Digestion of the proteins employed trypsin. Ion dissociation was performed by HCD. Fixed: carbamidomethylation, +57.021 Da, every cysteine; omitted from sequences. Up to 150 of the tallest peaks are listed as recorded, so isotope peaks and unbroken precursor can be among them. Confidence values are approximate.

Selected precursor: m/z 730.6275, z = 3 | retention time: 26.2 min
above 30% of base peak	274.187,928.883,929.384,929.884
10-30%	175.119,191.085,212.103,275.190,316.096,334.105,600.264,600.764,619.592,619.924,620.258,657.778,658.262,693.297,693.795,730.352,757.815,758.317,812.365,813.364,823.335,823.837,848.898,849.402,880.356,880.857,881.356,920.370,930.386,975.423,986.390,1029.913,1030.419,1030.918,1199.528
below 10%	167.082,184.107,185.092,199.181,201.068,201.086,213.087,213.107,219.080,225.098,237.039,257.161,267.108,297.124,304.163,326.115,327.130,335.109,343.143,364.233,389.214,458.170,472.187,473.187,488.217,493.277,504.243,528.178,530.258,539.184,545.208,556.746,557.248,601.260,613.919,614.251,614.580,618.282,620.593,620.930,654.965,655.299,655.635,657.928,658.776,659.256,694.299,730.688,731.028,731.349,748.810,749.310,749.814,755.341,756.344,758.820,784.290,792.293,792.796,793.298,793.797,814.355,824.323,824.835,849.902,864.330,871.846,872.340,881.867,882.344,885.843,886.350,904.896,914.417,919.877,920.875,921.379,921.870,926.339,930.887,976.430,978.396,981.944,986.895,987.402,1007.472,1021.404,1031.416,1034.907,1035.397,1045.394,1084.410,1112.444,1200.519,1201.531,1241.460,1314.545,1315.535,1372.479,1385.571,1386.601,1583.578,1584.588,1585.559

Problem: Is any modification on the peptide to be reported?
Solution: Yes, namely deamidation on N9.

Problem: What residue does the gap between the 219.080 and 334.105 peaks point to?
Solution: The step is 115.025; aspartate (D) has residue mass 115.027 and matches it.

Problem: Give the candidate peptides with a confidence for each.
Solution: {"MSDPNMEAN[Deamidated]SHYGHNDDVR": "99%"}

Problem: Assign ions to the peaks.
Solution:
  175.119 y1
  184.107 PN-CO internal
  185.092 DP-CO internal
  191.085 a2
  201.068 b2-H2O
  201.086 EA internal
  212.103 PN internal
  213.087 DP internal
  213.107 PN internal isotope
  219.080 b2
  225.098 SH internal
  257.161 y2-NH3
  274.187 y2
  275.190 y2 isotope
  316.096 b3-H2O
  327.130 DPN internal
  334.105 b3
  335.109 b3 isotope
  343.143 PNM internal
  389.214 y3
  458.170 DPNM internal
  472.187 PNME internal
  473.187 PNME internal isotope
  488.217 y8++
  504.243 y4
  528.178 b5-NH3
  545.208 b5
  556.746 y9++
  557.248 y9++ isotope
  600.264 y10++
  600.764 y10++ isotope
  601.260 y10++ 2nd isotope
  618.282 y5
  619.592 y16+++
  619.924 y16+++ isotope
  620.258 y16+++ 2nd isotope
  620.593 y16+++ 3rd isotope
  657.778 y11++
  693.297 y12++
  693.795 y12++ isotope
  694.299 y12++ 2nd isotope
  748.810 y13-H2O++
  749.310 y13-H2O++ isotope
  749.814 y13-H2O++ 2nd isotope
  755.341 y6
  756.344 y6 isotope
  757.815 y13++
  758.317 y13++ isotope
  758.820 y13++ 2nd isotope
  812.365 y7
  813.364 y7 isotope
  823.335 y14++
  823.837 y14++ isotope
  871.846 y15-NH3++
  872.340 y15-NH3++ isotope
  880.356 y15++
  880.857 y15++ isotope
  881.356 y15++ 2nd isotope
  919.877 y16-H2O++
  920.370 y16-NH3++
  920.875 y16-NH3++ isotope
  921.379 y16-NH3++ 2nd isotope
  928.883 y16++
  929.384 y16++ isotope
  929.884 y16++ 2nd isotope
  930.386 y16++ 3rd isotope
  975.423 y8
  976.430 y8 isotope
  986.390 y17++
  986.895 y17++ isotope
  987.402 y17++ 2nd isotope
  1021.404 y18-NH3++
  1029.913 y18++
  1030.419 y18++ isotope
  1030.918 y18++ 2nd isotope
  1031.416 y18++ 3rd isotope
  1199.528 y10
  1314.545 y11
  1385.571 y12